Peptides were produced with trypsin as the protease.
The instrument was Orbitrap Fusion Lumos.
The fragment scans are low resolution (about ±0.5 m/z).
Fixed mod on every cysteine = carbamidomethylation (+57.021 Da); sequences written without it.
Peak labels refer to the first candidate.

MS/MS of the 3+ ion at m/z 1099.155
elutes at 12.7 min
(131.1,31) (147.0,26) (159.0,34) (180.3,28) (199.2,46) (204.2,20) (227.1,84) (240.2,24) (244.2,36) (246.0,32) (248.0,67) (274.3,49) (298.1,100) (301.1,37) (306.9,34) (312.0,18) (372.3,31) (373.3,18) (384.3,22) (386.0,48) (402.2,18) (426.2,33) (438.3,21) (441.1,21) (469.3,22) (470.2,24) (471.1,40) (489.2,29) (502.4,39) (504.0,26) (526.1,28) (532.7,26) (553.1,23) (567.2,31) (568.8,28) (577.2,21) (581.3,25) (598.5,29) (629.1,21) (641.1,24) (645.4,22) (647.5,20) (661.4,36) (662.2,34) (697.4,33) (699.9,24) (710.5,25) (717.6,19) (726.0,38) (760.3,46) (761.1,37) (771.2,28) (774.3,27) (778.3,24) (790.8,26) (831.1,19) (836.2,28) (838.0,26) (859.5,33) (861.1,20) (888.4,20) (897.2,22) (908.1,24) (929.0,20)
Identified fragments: 147.0 y1+ +K; 248.0 y2+ +T; 645.4 y6+; 760.3 y7+ +D; 859.5 y8+ +V; 836.2 y21+++; 489.2 b6+; 710.5 b13++; 471.1 b6-H2O+; 131.1 a2+
Peptide call: SAGDGTDWEKEDQCLM[+15.9949]PEAWNVDQGVITK
Match confidence: 90%
Intensity explained: 18% | Cleavages seen: 8 of 28 | Precursor neutral mass: 3294.443 Da | Order not fixed by the main ion series: S1-T6, D7-W8, E9-Q13, C14-N21, Q24-I27